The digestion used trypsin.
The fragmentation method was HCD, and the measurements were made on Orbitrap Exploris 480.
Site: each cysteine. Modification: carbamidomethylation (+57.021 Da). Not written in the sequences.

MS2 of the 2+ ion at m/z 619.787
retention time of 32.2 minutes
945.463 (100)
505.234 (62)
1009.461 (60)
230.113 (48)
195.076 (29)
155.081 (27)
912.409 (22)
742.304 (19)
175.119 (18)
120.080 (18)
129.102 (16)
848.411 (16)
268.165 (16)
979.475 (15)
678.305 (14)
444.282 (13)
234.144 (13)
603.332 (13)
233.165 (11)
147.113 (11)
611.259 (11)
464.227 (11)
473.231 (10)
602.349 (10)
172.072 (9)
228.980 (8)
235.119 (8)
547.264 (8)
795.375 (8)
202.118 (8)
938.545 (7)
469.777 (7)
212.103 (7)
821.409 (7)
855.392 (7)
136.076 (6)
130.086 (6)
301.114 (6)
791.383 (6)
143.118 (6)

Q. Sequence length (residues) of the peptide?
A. Residues: 11.

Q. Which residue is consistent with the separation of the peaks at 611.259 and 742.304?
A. Measured gap 131.045 versus residue mass 131.040: a match to methionine (M).

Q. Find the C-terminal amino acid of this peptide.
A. R = arginine.

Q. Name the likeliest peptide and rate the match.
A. TQPGLMM(ox)SMAR
Match probability: 90%
Lower-ranked matches: TQPGLM(ox)MSMAR [5%]

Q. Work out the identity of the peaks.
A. 945.463 (y(9)-CH4SO+), 505.234 (y(9)++), 1009.461 (y(9)+), 230.113 (b(2)+), 912.409 (y(8)+), 742.304 (y(6)+), 175.119 (y(1)+), 848.411 (y(8)-CH4SO+), 268.165 (int(PGL)), 678.305 (y(6)-CH4SO+), 611.259 (y(5)+), 464.227 (y(4)+), 473.231 (y(9)-CH4SO++), 547.264 (y(5)-CH4SO+), 202.118 (a(2)+), 212.103 (b(2)-H2O+), 855.392 (y(7)+)

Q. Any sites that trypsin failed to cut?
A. None present.

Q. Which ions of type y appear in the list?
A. y1, y4, y5, y6, y7, y8 and y9.

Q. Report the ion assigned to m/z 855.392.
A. Peak at m/z 855.392, assigned y(7)+: the last 7 residues (LMMSMAR), charge 1+.